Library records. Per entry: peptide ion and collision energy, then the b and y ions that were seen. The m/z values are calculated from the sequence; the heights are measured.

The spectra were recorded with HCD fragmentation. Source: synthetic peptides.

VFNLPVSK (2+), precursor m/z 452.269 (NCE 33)
147.11   230 y1
234.14   300 y2
247.14   150 b2
333.21   30 y3
361.19   80 b3
430.27   999 y4
474.27   20 b4
543.35   200 y5
571.32   20 b5
657.39   490 y6
804.46   280 y7

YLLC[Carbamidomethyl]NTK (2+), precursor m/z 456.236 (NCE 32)
147.11   190 y1
248.16   90 y2
277.15   200 b2
318.16   20 y5 2+
362.20   210 y3
522.23   400 y4
635.32   999 y5
748.40   270 y6

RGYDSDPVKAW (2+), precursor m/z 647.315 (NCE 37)
205.10   100 y1
276.13   60 y2
396.17   30 b7 2+
404.23   90 y3
492.22   170 b4
545.27   100 b10 2+
579.25   50 b5
600.35   20 y5
694.28   999 b6
791.33   80 b7
890.40   280 b8
1018.50   40 b9

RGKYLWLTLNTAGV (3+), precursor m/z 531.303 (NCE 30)
118.09   470 y1
175.11   999 y2
246.14   60 y3
309.69   20 b5 2+
402.73   20 b6 2+
459.27   70 b7 2+
505.29   40 b4
509.80   170 b8 2+
566.34   230 b9 2+
618.37   70 b5
623.36   340 b10 2+
673.88   260 b11 2+
709.40   50 b12 2+
737.91   60 b13 2+
804.45   60 b6
917.54   110 b7
1018.58   40 b8
1131.67   40 b9
1245.71   30 b10

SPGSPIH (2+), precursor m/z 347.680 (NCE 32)
156.08   999 y1
185.09   100 b2
242.11   160 b3
269.16   60 y2
304.16   280 y6 2+
366.21   260 y3
453.25   90 y4
510.27   310 y5
607.32   30 y6

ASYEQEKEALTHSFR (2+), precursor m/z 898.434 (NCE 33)
175.12   270 y1
322.14   80 b3
322.19   130 y2
409.22   300 y3
451.18   260 b4
544.80   100 y9 2+
546.28   410 y4
579.24   170 b5
647.33   689 y5
673.35   290 y11 2+
708.28   190 b6
737.87   290 y12 2+
760.41   400 y6
819.40   380 y13 2+
831.45   739 y7
862.92   200 y14 2+
960.49   999 y8
965.42   250 b8
1036.46   160 b9
1088.58   889 y9
1149.54   90 b10
1217.63   609 y10
1250.59   80 b11
1345.69   350 y11
1474.73   160 y12

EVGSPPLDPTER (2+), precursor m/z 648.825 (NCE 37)
175.12   100 y1
229.12   60 b2
286.14   20 b3
405.21   10 y3
414.22   180 y7 2+
462.74   370 y8 2+
502.26   999 y4
617.29   100 y5
730.37   70 y6
827.43   270 y7
924.48   270 y8
1011.51   10 y9
1068.53   90 y10